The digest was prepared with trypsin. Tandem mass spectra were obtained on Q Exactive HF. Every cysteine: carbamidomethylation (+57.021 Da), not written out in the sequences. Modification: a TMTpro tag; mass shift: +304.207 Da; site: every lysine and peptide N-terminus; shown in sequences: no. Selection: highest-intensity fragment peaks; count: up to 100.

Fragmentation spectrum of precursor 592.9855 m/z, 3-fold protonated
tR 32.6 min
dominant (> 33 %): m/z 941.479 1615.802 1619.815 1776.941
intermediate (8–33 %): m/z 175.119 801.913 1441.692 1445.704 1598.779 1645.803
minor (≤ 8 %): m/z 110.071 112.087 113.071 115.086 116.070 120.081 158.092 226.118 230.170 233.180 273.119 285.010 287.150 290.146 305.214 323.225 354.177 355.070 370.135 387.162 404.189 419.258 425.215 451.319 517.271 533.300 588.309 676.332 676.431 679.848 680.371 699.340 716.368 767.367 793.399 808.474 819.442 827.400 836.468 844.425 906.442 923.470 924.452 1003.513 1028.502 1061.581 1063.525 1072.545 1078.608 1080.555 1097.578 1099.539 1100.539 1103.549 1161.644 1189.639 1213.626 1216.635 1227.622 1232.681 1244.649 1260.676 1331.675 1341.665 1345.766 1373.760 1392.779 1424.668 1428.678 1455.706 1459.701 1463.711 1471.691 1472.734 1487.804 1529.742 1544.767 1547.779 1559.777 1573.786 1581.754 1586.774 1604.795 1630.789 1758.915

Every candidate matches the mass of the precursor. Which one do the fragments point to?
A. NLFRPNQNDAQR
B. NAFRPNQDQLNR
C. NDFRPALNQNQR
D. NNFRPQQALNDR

It is D, NNFRPQQALNDR.

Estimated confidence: firm
Explained peaks: imm. R-NH3 at 112.087; imm. F at 120.081; y1-NH3 at 158.092; y1 at 175.119; y2-NH3 at 273.119; y2 at 290.146; cleaved tag at 305.214; int. PQQ at 354.177; y3-NH3 at 387.162; y3 at 404.189; b1 at 419.258; int. PQQA at 425.215; y4 at 517.271; b2 at 533.300; y5 at 588.309; y11^2 at 679.848; b3 at 680.371; y6-NH3 at 699.340; y6 at 716.368; b11-NH3^2 at 793.399; b11^2 at 801.913; a4 at 808.474; b4-NH3 at 819.442; y7-NH3 at 827.400; b4 at 836.468; y7 at 844.425; y8-H2O at 923.470; y8-NH3 at 924.452; y8 at 941.479; b6 at 1061.581; y9-NH3 at 1080.555; y9 at 1097.578; a7 at 1161.644; b7 at 1189.639; y10-NH3 at 1227.622; a8 at 1232.681; y10 at 1244.649; b8 at 1260.676; y11-NH3 at 1341.665; a9 at 1345.766; b9 at 1373.760; b10 at 1487.804; prec at 1776.941